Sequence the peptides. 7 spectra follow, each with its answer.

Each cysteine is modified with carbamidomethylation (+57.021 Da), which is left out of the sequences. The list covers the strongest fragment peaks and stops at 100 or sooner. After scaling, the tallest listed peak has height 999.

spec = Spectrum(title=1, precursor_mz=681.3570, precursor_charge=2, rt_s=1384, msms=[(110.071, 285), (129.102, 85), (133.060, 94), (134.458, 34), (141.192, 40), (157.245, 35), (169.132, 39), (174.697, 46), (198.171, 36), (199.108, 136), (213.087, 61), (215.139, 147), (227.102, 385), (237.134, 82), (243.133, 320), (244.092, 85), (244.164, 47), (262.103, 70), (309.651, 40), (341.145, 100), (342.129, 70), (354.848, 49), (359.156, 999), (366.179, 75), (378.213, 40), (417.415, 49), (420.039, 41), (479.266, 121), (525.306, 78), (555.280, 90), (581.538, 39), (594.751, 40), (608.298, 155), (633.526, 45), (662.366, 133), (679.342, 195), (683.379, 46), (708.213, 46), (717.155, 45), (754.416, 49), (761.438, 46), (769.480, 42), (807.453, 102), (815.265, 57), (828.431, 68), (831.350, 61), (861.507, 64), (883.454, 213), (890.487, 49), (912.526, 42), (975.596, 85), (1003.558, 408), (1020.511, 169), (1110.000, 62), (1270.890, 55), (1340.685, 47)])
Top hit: LEVHEAKPVPEN (prob. 0.99)
Calculated mass: 1360.6987 Da
Backbone bonds with an ion: 9 of 11
Interpreted peaks: 359.156: y3, 1003.558: b9, 227.102: internal PE, 243.133: b2, 110.071: immonium H, 883.454: y8, 679.342: b6, 1020.511: y9, 608.298: b5, 215.139: a2, 199.108: internal PE-28, 479.266: b4, 341.145: y3-18, 133.060: y1, 555.280: y5, 244.092: y2-18, 237.134: internal VH, 366.179: internal EVH, 262.103: y2, 342.129: y3-17, 754.416: y7, 683.379: y6

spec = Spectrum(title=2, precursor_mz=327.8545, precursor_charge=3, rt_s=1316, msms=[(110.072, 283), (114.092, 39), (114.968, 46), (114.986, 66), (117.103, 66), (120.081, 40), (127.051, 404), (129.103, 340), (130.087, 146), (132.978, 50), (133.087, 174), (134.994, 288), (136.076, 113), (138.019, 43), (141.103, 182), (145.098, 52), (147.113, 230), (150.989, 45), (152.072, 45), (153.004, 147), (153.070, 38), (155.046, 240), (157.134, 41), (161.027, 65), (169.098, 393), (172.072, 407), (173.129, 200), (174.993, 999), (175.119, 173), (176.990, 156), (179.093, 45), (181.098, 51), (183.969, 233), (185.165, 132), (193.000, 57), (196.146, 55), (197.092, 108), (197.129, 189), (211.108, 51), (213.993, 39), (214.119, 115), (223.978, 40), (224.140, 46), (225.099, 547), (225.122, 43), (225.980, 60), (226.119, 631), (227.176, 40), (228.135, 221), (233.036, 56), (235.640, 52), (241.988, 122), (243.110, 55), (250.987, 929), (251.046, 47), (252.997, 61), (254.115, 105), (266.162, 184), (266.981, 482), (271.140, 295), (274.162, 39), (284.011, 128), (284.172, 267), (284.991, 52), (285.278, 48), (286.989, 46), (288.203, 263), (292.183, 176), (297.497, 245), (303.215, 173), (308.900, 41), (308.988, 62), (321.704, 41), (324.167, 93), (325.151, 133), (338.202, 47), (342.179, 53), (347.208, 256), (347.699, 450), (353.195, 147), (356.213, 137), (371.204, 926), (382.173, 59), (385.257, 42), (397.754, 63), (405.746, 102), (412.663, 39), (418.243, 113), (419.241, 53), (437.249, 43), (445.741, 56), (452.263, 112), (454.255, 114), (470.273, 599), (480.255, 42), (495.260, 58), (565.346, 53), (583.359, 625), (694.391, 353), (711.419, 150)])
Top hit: GNVQLVSHK (prob. 0.99)
Calculated mass: 980.5403 Da
Backbone bonds with an ion: 7 of 8
Interpreted peaks: 371.204: y3, 583.359: y5, 470.273: y4, 347.699: y6-17^2, 172.072: b2, 694.391: y6-17, 129.103: y1-18, 271.140: b3, 110.072: immonium H, 284.172: y2, 347.208: y6-18^2, 155.046: b2-17, 147.113: y1, 266.162: y2-18, 292.183: y5^2, 711.419: y6, 353.195: y3-18, 130.087: y1-17, 356.213: y6^2, 454.255: y8-17^2, 452.263: y4-18, 254.115: b3-17, 405.746: y7^2, 324.167: internal VSH, 382.173: b4-17, 495.260: b5-17, 565.346: y5-18, 342.179: internal NVQ, 235.640: y4^2, 437.249: internal LVSH

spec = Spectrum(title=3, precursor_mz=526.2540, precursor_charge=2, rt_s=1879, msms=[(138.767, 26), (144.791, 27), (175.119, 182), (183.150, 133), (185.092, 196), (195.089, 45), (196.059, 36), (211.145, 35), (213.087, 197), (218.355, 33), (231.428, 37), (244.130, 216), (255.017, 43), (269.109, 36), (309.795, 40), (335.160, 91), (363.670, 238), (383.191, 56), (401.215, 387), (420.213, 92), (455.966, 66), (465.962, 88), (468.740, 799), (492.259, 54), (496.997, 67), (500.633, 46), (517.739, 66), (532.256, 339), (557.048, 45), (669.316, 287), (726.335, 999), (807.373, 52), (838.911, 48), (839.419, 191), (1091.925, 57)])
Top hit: DPLGHMPER (prob. 0.99)
Calculated mass: 1050.4917 Da
Backbone bonds with an ion: 7 of 8
Interpreted peaks: 726.335: y6, 468.740: y8^2, 401.215: y3, 532.256: y4, 669.316: y5, 363.670: y6^2, 213.087: b2, 185.092: a2, 839.419: y7, 175.119: y1, 183.150: internal PL-28, 420.213: y7^2, 335.160: y5^2, 517.739: precursor-17^2, 383.191: b4, 195.089: internal GH, 269.109: internal HM, 211.145: internal PL

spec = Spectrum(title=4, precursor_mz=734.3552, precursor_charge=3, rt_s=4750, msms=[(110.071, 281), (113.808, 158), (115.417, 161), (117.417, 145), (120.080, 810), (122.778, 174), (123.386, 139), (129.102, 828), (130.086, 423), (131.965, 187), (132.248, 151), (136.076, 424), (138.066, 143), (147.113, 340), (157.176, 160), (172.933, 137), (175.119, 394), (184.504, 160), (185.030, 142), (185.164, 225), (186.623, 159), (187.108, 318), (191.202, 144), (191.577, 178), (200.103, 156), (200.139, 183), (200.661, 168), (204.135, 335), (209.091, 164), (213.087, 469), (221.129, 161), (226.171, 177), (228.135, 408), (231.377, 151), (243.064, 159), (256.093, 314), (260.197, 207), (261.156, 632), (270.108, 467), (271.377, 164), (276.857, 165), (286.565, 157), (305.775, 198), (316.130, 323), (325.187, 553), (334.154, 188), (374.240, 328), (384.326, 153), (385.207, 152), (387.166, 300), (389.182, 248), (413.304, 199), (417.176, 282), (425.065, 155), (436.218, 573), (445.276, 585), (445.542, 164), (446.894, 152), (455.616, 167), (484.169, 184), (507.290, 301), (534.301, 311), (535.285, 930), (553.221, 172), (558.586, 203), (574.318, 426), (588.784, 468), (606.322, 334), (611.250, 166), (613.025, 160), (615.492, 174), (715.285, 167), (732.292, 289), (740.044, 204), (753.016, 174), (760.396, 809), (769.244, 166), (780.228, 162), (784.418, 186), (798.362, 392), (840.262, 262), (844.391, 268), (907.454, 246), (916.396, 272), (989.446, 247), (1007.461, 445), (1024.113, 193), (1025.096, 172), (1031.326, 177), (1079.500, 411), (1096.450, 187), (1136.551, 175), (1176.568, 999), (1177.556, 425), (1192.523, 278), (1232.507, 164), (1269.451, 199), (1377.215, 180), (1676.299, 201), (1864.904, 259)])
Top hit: QPVQVAEGSEPDGFWEALGGK (prob. 0.99)
Calculated mass: 2200.0437 Da
Backbone bonds with an ion: 9 of 20
Interpreted peaks: 1176.568: y11, 535.285: b5-17, 129.102: y1-18, 120.080: immonium F, 760.396: y7, 261.156: y3, 445.276: y5, 436.218: b4-17, 325.187: b3, 588.784: y11^2, 270.108: internal PDG, 574.318: y6, 130.086: y1-17, 228.135: internal LGG, 147.113: y1, 204.135: y2, 606.322: b6-17, 374.240: y4, 187.108: y2-17, 534.301: b5-18, 387.166: internal WEA, 417.176: internal PDGF, 209.091: b2-17

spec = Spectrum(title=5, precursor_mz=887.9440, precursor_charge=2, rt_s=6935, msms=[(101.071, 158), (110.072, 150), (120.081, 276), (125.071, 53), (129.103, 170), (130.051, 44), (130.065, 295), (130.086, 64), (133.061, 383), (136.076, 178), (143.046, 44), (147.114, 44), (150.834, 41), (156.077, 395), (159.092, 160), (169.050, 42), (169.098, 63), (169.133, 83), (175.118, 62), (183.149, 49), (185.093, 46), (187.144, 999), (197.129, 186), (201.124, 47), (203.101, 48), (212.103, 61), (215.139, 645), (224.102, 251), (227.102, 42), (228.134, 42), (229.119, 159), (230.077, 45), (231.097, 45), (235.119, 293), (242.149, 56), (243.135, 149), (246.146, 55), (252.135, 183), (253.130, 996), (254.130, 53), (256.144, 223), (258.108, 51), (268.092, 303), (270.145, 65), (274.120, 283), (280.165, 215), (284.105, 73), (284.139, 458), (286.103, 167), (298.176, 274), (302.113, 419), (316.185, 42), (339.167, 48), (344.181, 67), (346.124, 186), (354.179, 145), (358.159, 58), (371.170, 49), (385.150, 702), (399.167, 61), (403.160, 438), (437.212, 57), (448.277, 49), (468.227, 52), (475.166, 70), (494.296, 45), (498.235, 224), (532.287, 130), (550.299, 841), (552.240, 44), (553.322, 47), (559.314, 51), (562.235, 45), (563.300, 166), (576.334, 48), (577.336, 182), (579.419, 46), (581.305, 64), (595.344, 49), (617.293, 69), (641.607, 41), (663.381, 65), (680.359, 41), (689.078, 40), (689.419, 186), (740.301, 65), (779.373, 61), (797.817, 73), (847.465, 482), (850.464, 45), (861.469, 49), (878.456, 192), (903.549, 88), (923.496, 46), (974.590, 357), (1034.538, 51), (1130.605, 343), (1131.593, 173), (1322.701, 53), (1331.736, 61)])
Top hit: DWTLEPWPSLPVTPH (prob. 0.99)
Calculated mass: 1773.8726 Da
Backbone bonds with an ion: 9 of 14
Interpreted peaks: 253.130: y2, 550.299: y5, 385.150: b3-18, 847.465: y8, 403.160: b3, 302.113: b2, 156.077: y1, 1130.605: y10, 235.119: y2-18, 274.120: a2, 298.176: internal PSL, 498.235: b4-18, 280.165: internal PSL-18, 159.092: immonium W, 110.072: immonium H, 354.179: y3, 532.287: y5-18, 284.105: b2-18, 344.181: internal TLE, 663.381: y6, 581.305: internal PWPSL, 468.227: internal PWPS, 371.170: internal WPS, 595.344: internal PSLPVT, 494.296: internal PSLPV

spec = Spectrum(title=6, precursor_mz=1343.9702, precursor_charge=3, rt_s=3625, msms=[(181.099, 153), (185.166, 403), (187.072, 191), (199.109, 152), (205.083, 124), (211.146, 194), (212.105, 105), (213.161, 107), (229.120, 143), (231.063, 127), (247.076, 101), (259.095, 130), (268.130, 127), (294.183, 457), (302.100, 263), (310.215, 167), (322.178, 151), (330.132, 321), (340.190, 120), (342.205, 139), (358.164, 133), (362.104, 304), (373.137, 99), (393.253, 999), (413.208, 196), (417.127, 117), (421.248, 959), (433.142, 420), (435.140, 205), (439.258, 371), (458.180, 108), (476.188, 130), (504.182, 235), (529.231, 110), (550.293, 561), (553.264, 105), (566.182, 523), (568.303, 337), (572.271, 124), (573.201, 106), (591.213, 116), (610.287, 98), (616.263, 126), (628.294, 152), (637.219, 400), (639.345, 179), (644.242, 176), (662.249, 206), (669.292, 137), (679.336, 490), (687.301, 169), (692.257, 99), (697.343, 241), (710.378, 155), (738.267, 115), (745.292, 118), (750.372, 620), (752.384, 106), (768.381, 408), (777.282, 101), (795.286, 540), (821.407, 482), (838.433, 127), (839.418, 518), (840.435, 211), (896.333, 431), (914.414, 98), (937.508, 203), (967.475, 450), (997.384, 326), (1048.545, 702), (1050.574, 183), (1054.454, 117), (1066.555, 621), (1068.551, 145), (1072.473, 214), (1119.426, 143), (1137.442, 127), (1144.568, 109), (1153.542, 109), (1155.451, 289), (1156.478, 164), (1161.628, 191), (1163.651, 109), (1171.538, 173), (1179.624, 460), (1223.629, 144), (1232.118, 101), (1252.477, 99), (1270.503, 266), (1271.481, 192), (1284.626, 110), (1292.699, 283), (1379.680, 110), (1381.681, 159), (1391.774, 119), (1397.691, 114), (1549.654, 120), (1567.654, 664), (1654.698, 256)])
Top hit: EPLVEEAAQVLIVTLDHDSASSASPTVDGTTTGTAMDDAD (prob. 0.99)
Calculated mass: 4028.8532 Da
Backbone bonds with an ion: 23 of 39
Interpreted peaks: 421.248: b4-18, 1048.545: b10-18, 1567.654: y16, 1066.555: b10, 750.372: b7-18, 550.293: b5-18, 795.286: y8, 566.182: y5, 839.418: b8, 679.336: b6-18, 821.407: b8-18, 1179.624: b11, 967.475: b9, 896.333: y9, 433.142: internal AMDD, 768.381: b7, 185.166: internal LV-28, 637.219: y6, 439.258: b4, 568.303: b5, 997.384: y10, 330.132: internal EEA, 362.104: internal MDD, 1155.451: y12, 1292.699: b12, 1270.503: y13, 302.100: y3-18, 1654.698: y17, 697.343: b6, 435.140: y4, 413.208: internal PTVD, 211.146: internal PL, 187.072: y2-18, 1161.628: b11-18, 310.215: internal PLV, 199.109: a2, 322.178: b3-18, 1223.629: b24-17^2, 229.120: internal VE, 342.205: internal LVE, 358.164: internal VEE, 259.095: internal EE, 1137.442: y12-18, 231.063: internal DD, 205.083: y2, 1549.654: y16-18, 340.190: b3, 1391.774: b13, 417.127: y4-18, 738.267: y7, 1144.568: b22-17^2, 213.161: internal LV, 247.076: internal MD, 1232.118: b24^2, 777.282: y8-18, 1252.477: y13-18

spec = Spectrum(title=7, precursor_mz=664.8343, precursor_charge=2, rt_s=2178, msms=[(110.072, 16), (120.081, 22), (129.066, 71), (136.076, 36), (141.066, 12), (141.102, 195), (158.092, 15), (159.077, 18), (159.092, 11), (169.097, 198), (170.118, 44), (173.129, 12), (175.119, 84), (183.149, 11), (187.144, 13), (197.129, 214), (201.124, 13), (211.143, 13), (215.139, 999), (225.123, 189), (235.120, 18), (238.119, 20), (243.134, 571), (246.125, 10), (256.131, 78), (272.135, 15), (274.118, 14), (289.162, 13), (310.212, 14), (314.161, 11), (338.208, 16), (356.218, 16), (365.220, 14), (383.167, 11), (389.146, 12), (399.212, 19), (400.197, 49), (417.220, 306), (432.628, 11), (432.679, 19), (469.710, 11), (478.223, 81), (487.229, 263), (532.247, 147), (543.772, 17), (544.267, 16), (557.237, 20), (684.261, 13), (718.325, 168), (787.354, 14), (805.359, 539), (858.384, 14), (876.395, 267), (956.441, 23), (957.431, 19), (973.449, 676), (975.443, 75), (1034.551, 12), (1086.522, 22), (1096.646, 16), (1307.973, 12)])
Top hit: EIIPASWDQNR (prob. 0.99)
Calculated mass: 1327.6521 Da
Backbone bonds with an ion: 9 of 10
Interpreted peaks: 215.139: a2, 973.449: y8, 243.134: b2, 805.359: y6, 417.220: y3, 876.395: y7, 487.229: y8^2, 169.097: internal PA, 141.102: internal PA-28, 225.123: b2-18, 718.325: y5, 532.247: y4, 175.119: y1, 478.223: y8-18^2, 256.131: internal PAS, 400.197: y3-17, 557.237: internal PASWD, 238.119: internal PAS-18, 399.212: y3-18, 159.077: internal AS, 543.772: y9^2, 338.208: b3-18, 356.218: b3, 158.092: y1-17, 272.135: y2-17, 858.384: y7-18, 274.118: internal SW, 787.354: y6-18, 211.143: internal IP, 289.162: y2, 141.066: internal AS-18, 389.146: internal SWD, 159.092: immonium W, 183.149: internal IP-28, 246.125: internal SW-28

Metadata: Taxonomy: Homo sapiens. MS/MS fragmentation: HCD.